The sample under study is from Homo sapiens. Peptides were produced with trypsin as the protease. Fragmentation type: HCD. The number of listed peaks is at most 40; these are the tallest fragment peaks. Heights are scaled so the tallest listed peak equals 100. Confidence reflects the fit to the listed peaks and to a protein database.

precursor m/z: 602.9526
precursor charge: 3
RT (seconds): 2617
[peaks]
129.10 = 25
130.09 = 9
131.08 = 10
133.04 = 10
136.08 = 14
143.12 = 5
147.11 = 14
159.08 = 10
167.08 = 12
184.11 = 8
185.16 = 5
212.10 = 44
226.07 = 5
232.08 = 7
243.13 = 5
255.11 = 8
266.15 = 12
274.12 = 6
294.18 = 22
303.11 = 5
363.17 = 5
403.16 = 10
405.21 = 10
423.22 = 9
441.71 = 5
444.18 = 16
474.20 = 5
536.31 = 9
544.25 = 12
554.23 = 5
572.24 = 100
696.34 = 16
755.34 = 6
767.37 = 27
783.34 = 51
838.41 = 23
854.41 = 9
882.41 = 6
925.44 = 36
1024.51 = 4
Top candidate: (cam)-DRDQPNVSAAC(cam)LEFK (likely); DRD(cam)QPNVSAAC(cam)LEFK (long shot)
Ions assigned (top candidate):
  572.24 b4+
  783.34 b6+
  212.10 int(PN)
  925.44 y8+
  767.37 y6+
  129.10 y1-H2O+
  838.41 y7+
  294.18 y2+
  444.18 b3+
  696.34 y5+
  147.11 y1+
  544.25 a4+
  405.21 y3-H2O+
  131.08 int(SA-CO)
  403.16 int(C(cam)LE)
  133.04 imm. C(cam)
  159.08 int(SA)
  536.31 y4+
  854.41 a7+
  423.22 y3+
  130.09 y1-NH3+
  184.11 int(PN-CO)
  232.08 int(AC(cam))
  882.41 b7+
  755.34 a6+
  274.12 int(C(cam)L)
  303.11 int(AAC(cam))
  243.13 int(LE)
  441.71 b7++
  474.20 int(AC(cam)LE)
  554.23 b4-H2O+
  1024.51 y9+